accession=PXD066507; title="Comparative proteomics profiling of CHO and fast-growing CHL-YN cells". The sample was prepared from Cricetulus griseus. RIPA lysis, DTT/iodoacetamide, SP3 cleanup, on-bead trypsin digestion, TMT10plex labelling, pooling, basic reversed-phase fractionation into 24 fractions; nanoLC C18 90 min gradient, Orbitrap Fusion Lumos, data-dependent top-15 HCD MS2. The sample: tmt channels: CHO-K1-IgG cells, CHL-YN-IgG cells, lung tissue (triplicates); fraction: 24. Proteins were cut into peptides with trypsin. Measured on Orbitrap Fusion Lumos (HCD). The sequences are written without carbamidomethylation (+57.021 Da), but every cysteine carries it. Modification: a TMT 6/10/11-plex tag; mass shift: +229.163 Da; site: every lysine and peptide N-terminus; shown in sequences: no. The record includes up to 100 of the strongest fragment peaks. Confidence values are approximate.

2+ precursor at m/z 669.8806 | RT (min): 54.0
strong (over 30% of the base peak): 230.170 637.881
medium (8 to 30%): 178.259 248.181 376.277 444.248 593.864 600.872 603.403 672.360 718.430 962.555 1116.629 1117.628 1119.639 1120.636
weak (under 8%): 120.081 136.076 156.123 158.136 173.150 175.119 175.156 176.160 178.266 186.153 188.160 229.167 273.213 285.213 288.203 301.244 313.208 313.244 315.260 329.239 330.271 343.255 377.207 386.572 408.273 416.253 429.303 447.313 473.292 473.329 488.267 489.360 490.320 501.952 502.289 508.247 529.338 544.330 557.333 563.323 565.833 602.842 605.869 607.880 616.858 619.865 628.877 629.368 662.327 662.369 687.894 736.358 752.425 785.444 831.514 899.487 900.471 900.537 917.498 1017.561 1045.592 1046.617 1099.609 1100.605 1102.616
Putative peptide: M(+15.99)MLDLNK - 90%
PTMs: oxidation on M1
Calculated mass: 1337.7453 Da
Precursor error: +1.0 ppm
Share of listed intensity explained: 53%
Cleavages seen: 6 of 6
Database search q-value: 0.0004
Measured neutral mass: 1337.747 Da
Ion assignments: parent-CH4SO²⁺ 637.881; tag ion 230.170; b4-CH4SO 672.360; y3 603.403; y1 376.277; y4 718.430; y6 962.555; b2-CH4SO 444.248; y2 490.320; b3-CH4SO 557.333; y5 831.514; b5-CH4SO 785.444; b6-CH4SO 899.487; b1 377.207; b4 736.358; y2-NH3 473.292; b2 508.247